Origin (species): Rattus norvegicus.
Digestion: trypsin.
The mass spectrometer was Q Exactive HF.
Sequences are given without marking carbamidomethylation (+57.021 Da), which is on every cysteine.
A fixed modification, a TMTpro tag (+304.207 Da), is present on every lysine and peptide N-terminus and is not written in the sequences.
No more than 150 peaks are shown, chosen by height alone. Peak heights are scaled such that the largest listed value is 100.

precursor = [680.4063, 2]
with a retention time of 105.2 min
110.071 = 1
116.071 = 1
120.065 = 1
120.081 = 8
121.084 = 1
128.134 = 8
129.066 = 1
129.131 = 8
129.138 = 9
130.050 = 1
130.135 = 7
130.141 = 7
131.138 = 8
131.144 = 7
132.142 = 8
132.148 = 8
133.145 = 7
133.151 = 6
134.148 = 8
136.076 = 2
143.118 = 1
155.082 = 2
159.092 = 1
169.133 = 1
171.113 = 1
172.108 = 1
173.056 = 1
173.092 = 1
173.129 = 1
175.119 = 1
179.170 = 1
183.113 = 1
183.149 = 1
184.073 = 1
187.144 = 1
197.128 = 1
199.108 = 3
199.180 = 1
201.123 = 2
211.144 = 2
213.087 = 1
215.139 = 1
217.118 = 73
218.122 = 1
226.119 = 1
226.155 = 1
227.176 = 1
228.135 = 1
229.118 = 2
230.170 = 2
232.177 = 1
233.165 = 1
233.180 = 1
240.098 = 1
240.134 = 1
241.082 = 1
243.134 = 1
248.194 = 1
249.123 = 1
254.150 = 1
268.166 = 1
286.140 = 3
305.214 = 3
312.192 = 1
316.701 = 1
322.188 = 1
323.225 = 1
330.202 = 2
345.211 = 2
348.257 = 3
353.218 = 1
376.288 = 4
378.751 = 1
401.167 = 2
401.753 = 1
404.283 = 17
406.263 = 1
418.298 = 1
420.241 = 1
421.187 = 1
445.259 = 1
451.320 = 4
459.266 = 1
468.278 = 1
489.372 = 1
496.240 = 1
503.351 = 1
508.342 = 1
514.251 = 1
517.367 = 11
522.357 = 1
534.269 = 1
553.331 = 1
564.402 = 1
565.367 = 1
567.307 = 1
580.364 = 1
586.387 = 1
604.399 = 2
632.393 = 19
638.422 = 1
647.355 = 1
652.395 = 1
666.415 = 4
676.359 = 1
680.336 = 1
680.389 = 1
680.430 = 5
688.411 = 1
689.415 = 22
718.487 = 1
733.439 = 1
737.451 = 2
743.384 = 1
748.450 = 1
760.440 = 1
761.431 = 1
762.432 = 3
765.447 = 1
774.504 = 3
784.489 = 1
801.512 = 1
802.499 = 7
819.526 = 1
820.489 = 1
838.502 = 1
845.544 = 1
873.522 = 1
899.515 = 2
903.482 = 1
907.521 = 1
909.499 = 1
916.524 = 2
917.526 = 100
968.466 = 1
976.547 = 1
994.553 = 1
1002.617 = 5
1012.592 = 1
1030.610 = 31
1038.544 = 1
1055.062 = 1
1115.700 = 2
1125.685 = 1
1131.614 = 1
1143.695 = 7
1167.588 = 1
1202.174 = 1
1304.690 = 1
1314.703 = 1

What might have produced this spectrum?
{"VIDGLDLLPT": 0.99}

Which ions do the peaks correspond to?
b6 at 917.526, y2 at 217.118, b7 at 1030.610, b4 at 689.415, b3 at 632.393, b1 at 404.283, b2 at 517.367, reporter ion at 129.138, reporter ion at 128.134, reporter ion at 132.142, reporter ion at 132.148, reporter ion at 129.131, reporter ion at 131.138, reporter ion at 134.148, reporter ion at 131.144, reporter ion at 130.141, b8 at 1143.695, reporter ion at 133.145, b5 at 802.499, reporter ion at 130.135, reporter ion at 133.151, a7 at 1002.617, a1 at 376.288, int IDG at 286.140, a5 at 774.504, cleaved tag at 305.214, y2-H2O at 199.108, int DGLD at 401.167, a8 at 1115.700, int ID at 229.118, b6-H2O at 899.515, a3 at 604.399, int LP at 211.144, int ID-CO at 201.123, y3 at 330.202, y2 13C at 218.122, int GL at 171.113, int LP-CO at 183.149, b5-H2O at 784.489, int GL-CO at 143.118, b7-H2O at 1012.592, int LL-CO at 199.180, a2 at 489.372, y1 at 120.065, y3-H2O at 312.192, int DG at 173.056, int LL at 227.176, b8-H2O at 1125.685

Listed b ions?
b1, b2, b3, b4, b5, b6, b7 and b8.

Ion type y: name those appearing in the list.
y1, y2 and y3.

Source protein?
N-acetylgalactosamine-6-sulfatase (Galns, Q32KJ6), residues 364 to 373.

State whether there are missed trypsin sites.
The peptide contains none.